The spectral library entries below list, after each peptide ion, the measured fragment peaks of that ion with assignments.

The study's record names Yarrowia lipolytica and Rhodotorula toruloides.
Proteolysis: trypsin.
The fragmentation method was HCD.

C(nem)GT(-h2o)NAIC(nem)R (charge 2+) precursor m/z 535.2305
(110.070;6)
(120.080;26)
(121.665;5)
(122.392;5)
(127.086;7)
(129.102;12)
(130.085;8)
(136.075;12)
(147.112;14)
(148.205;13)
(148.226;35)
(155.080;7)
(160.579;6)
(174.904;6)
(175.070;11)
(175.118;27) y1
(178.320;18)
(181.060;9)
(185.164;49)
(187.106;89)
(198.085;8)
(201.069;17) a1
(203.066;8)
(204.133;32)
(205.096;9)
(213.087;7)
(213.158;12)
(215.101;22)
(255.679;6)
(266.257;7)
(286.085;11) b2
(291.172;8)
(292.268;7)
(318.092;20)
(331.490;7)
(367.198;11)
(369.124;13) b3
(384.178;15) y6-NH3++
(392.690;31) y6++
(403.175;53) y2
(412.685;11) y7-NH3++
(416.737;39)
(419.714;9)
(421.201;42) y7++
(447.195;7)
(460.286;9)
(483.166;12) b4
(485.271;63)
(489.259;8)
(513.219;13)
(516.258;65) y3
(516.743;9)
(517.714;14)
(518.204;10)
(525.766;15)
(526.227;33) precursor-H2O++
(526.718;100) precursor-NH3++
(527.207;11)
(530.328;12)
(531.323;18)
(537.177;10) b5-NH3
(554.205;9) b5
(554.299;12)
(558.782;8)
(578.338;13)
(579.339;27)
(587.296;58) y4
(597.280;8)
(649.376;18)
(650.376;35)
(665.342;9)
(667.289;9) b6
(678.397;12)
(684.316;14) y5-NH3
(701.348;69) y5
(718.007;8)
(728.367;18)
(735.416;21)
(739.386;10)
(772.395;43)
(784.375;9) y6
(832.468;26)
(838.414;9)
(839.416;14)
(841.393;21) y7
(854.406;72)
(856.418;46)
(865.441;10)
(866.475;22)
(872.489;15)
(963.418;8)
(969.533;10)
ID confidence: probable

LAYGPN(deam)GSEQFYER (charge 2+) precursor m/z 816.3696
(127.087;4)
(129.966;4)
(136.076;33) imm. Y
(146.438;5)
(148.202;7)
(148.221;34)
(157.134;12) a2
(175.119;9) y1
(178.310;7)
(178.325;8)
(185.127;7) b2
(614.273;100) y10++
(633.785;7) y11-H2O++
(642.783;44) y11++
(715.297;7) y12-H2O++
(724.308;7) y12++
(742.352;8) y5
(871.394;9) y6
(958.420;13) y7
(1015.452;35) y8
(1130.478;35) y9
(1227.532;28) y10
(1284.564;20) y11
ID confidence: confident

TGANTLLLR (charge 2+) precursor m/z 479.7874
(110.071;6)
(113.070;3)
(120.080;9)
(127.510;1)
(129.065;3) int GA
(129.101;6)
(130.086;3)
(130.741;1)
(131.081;25) a2
(136.075;8)
(141.065;4) b2-H2O
(143.081;2)
(143.117;3)
(147.112;6)
(157.133;2)
(158.091;2) y1-NH3
(159.075;82) b2
(167.952;1)
(169.133;3)
(171.074;3)
(173.126;3)
(175.118;25) y1
(178.311;4)
(178.329;3)
(185.091;10)
(186.086;8) int AN
(187.144;3) int TL-CO
(188.103;2) int NT-CO
(199.180;3) int LL-CO
(201.123;2)
(207.112;2)
(211.119;2)
(212.102;10) b3-H2O
(215.137;5) int TL
(216.098;3) int NT
(226.118;2)
(227.175;2) int LL
(230.113;26) b3
(237.684;2)
(243.108;3) int GAN
(243.133;2)
(271.177;3) y2-NH3
(288.202;21) y2
(299.134;6)
(299.208;4) y5-H2O++
(304.693;2)
(311.172;2)
(326.144;3) b4-H2O
(327.129;4) b4-NH3
(339.199;2)
(344.156;11) b4
(349.868;2)
(355.199;4)
(356.228;11) y6-H2O++
(356.720;6) y6-NH3++
(382.170;3)
(383.236;3)
(391.747;15) y7-H2O++
(392.239;7) y7-NH3++
(400.183;3)
(401.229;4)
(401.286;51) y3
(410.167;4)
(420.258;9) y8-H2O++
(420.751;5) y8-NH3++
(427.191;5) b5-H2O
(428.175;3) b5-NH3
(434.148;3)
(445.202;5) b5
(450.739;4)
(461.233;3)
(461.776;4)
(462.266;11)
(470.781;26) precursor-H2O++
(471.273;12) precursor-NH3++
(495.249;3)
(514.371;57) y4
(523.253;3)
(540.275;5) b6-H2O
(541.257;3) b6-NH3
(597.407;3) y5-H2O
(615.307;4)
(615.419;58) y5
(644.767;3)
(662.317;2)
(702.333;3)
(711.451;12) y6-H2O
(712.435;18) y6-NH3
(716.388;3)
(729.461;100) y6
(782.483;7) y7-H2O
(783.472;12) y7-NH3
(800.498;59) y7
(839.515;3) y8-H2O
(840.493;11) y8-NH3
(845.436;4)
(857.521;46) y8
(863.460;2)
ID confidence: confident